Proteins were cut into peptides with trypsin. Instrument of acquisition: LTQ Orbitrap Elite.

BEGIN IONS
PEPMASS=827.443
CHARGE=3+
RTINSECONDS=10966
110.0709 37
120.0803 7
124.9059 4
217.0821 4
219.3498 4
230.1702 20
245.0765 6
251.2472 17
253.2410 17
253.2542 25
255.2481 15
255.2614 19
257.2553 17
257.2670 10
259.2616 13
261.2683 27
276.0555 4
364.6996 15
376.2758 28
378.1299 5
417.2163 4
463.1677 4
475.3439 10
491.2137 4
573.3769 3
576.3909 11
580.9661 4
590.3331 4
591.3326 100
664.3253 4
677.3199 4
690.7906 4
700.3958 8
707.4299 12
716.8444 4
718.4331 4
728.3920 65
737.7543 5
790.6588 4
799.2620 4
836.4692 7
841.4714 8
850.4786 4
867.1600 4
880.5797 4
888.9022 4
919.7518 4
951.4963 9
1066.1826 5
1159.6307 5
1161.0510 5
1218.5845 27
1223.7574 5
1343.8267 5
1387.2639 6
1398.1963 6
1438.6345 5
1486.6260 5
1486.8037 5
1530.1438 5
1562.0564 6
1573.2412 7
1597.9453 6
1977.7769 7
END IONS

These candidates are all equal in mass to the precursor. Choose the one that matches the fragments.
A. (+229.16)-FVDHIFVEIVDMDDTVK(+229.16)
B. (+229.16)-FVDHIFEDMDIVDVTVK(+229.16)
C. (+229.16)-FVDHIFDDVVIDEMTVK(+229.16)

Candidate C. Matching b and y ions: 7 for A, 7 for B and 11 for C.

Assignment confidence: 99%
Annotated peaks:
376.2758 → y1
475.3439 → y2
576.3909 → y3
707.4299 → y4
836.4692 → y5
951.4963 → y6
591.3326 → b3
728.3920 → b4
364.6996 → b4²⁺
841.4714 → b5
1218.5845 → b8
700.3958 → a4
217.0821 → internal-DE-CO
245.0765 → internal-DE
378.1299 → internal-FDD
491.2137 → internal-IFDD
110.0709 → immonium H
120.0803 → immonium F
230.1702 → whole tag